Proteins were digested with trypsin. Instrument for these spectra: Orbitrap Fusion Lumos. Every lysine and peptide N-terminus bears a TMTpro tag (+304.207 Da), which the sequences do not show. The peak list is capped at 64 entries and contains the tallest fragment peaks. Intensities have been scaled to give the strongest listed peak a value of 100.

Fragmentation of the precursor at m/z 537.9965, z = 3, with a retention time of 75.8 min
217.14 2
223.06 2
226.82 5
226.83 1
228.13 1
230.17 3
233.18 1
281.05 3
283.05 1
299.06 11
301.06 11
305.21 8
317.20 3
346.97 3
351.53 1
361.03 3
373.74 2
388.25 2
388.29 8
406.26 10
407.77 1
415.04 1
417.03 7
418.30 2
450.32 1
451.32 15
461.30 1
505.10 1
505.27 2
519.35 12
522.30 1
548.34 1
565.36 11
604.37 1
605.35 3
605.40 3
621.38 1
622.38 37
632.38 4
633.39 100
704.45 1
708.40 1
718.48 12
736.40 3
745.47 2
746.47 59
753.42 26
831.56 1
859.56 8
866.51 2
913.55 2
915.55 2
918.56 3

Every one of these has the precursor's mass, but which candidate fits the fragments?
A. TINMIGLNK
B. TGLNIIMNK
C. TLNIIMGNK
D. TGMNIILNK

C fits best.

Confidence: 99%
Annotation: {"y1": 451.32, "y2": 565.36, "y3": 622.38, "y4": 753.42, "y5": 866.51, "b1": 406.26, "b2": 519.35, "b3": 633.39, "b4": 746.47, "b5": 859.56, "y2-NH3": 548.34, "y3-H2O": 604.37, "y3-NH3": 605.35, "y4-NH3": 736.40, "a3": 605.40, "a4": 718.48, "a5": 831.56, "int(LN)": 228.13, "tag ion": 305.21}